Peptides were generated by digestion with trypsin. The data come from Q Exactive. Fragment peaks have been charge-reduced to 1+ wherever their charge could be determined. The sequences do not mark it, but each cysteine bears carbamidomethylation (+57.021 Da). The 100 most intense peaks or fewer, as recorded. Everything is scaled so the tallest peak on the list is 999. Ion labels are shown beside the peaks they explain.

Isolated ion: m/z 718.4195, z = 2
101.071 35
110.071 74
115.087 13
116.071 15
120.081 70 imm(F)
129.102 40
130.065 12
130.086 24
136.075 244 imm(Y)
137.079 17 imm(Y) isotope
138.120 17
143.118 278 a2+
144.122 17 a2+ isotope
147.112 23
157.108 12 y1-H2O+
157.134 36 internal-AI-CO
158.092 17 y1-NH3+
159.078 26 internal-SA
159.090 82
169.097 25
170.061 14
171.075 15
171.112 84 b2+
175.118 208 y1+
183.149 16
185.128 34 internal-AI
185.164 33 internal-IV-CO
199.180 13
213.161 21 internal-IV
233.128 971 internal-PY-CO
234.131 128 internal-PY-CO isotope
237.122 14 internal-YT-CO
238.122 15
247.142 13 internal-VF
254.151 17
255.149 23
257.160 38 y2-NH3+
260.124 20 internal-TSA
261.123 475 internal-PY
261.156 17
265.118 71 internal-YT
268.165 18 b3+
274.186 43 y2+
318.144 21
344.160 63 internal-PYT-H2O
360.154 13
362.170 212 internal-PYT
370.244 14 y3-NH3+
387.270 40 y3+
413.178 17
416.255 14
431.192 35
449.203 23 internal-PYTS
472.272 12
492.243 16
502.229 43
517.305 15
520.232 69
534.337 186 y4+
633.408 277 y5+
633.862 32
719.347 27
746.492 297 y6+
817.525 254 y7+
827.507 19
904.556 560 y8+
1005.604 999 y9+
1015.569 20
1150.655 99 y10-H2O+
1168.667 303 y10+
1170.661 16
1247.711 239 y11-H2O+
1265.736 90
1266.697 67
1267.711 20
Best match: AVPYTSAIVFLVR
Reliability: 0.99
Modifications: none
Molecular formula: C69H110N16O17
Monoisotopic mass: 1434.8235 Da
Precursor mass error: +0.7 ppm
Intensity explained: 86%
Backbone bonds with an ion: 11 of 12
Neutral mass: 1434.824 Da
Order taken from the database: A1-V2